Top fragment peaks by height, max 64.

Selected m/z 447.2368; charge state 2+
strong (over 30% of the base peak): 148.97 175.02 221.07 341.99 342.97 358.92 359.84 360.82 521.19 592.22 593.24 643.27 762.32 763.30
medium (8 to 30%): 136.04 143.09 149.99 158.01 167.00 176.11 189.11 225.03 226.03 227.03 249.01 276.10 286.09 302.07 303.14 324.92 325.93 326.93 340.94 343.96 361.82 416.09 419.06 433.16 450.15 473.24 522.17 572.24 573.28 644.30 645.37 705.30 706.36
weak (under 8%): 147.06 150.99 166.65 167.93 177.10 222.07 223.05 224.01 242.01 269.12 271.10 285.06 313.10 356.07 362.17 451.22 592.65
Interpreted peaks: 175.02: y1 +R; 303.14: y2 +Q; 450.15: y3 +F; 521.19: y4 +A; 592.22: y5 +A; 705.30: y6 +I; 762.32: y7 +G; 189.11: b2 +MG; 302.07: b3 +I; 158.01: y1-NH3; 286.09: y2-NH3; 433.16: y3-NH3; 356.07: b4-NH3; 522.17: y4 13C; 763.30: y7 13C
Best candidate: MGIAAFQR
Reliability: 0.99
Formula: C39H64N12O10S; Precursor mass error: +0.2 ppm

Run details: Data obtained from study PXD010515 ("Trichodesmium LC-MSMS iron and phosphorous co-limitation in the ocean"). The sample is from Trichodesmium erythraeum IMS101. The sample: strain: IMS101. The protease used was trypsin. The instrument in this experiment was Orbitrap Fusion. Fragment m/z values are accurate only to about 0.5.